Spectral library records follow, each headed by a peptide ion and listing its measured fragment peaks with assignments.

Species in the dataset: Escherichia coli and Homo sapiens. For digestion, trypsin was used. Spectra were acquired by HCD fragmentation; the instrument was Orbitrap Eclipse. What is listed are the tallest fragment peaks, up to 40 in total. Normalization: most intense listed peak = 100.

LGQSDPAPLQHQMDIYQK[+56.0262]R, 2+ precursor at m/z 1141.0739
169.097 = 19% [internal PA]
175.118 = 28% [y1]
181.551 = 21%
183.149 = 11% [internal PL-CO]
186.087 = 10% [internal GQ]
211.143 = 10% [internal PL]
299.171 = 13% [b3]
339.202 = 25% [internal PLQ]
342.213 = 10% [y2-NH3]
359.239 = 18% [y2]
379.234 = 10% [internal PAPL]
444.245 = 68%
487.297 = 16% [y3]
501.231 = 14% [b5]
557.329 = 13%
585.288 = 11%
650.362 = 29% [y4]
669.320 = 28% [b7]
693.339 = 12% [b13-H2O²⁺]
763.446 = 78% [y5]
798.405 = 17% [y12-NH3²⁺]
806.917 = 72% [y12²⁺]
842.434 = 11% [y13²⁺]
850.389 = 10%
878.473 = 30% [y6]
882.450 = 10% [y14-NH3²⁺]
890.962 = 100% [y14²⁺]
969.560 = 12%
1009.513 = 36% [y7]
1132.566 = 24% [precursor-NH3²⁺]
1137.573 = 51% [y8]
1274.632 = 85% [y9]
1385.670 = 14% [b13-H2O]
1402.690 = 28% [y10]
1515.775 = 12% [y11]
1518.700 = 13% [b14]
1612.829 = 83% [y12]
1684.869 = 11%
1780.917 = 22% [y14]
1781.921 = 27% [y14 isotope]
Certainty: probable